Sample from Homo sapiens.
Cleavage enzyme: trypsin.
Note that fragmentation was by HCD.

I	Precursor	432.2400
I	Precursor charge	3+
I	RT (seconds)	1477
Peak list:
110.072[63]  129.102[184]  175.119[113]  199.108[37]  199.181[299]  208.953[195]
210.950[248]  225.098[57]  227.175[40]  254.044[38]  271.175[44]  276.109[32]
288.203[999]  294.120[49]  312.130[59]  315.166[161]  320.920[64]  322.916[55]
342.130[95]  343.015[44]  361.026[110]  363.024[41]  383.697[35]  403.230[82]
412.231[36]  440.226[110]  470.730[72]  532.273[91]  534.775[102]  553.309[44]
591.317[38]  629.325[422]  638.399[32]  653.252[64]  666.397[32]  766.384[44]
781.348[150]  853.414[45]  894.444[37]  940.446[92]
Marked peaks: 110.07: immonium H, 175.12: y1, 199.18: a2, 225.10: int(SH), 227.18: b2, 271.18: y2-NH3, 288.20: y2, 294.12: int(SSH-H2O), 312.13: int(SSH), 315.17: y5²⁺, 342.13: int(PED), 383.70: y6²⁺, 403.23: y3, 440.23: int(KSSH), 470.73: y8²⁺, 532.27: y4, 534.78: y9²⁺, 591.32: y10²⁺, 629.33: y5, 638.40: a6, 666.40: b6, 766.38: y6, 853.41: y7, 940.45: y8
Matches:
  LLKSSHPEDLR, 99%
Formula: C56H95N17O18
Monoisotopic mass: 1293.7041 Da
Mass error: -4.6 ppm
Bonds covered: 10 of 10
From protein: ADP-ribosylation factor-binding protein GGA1 (GGA1, Q9UJY5)
Species: Homo sapiens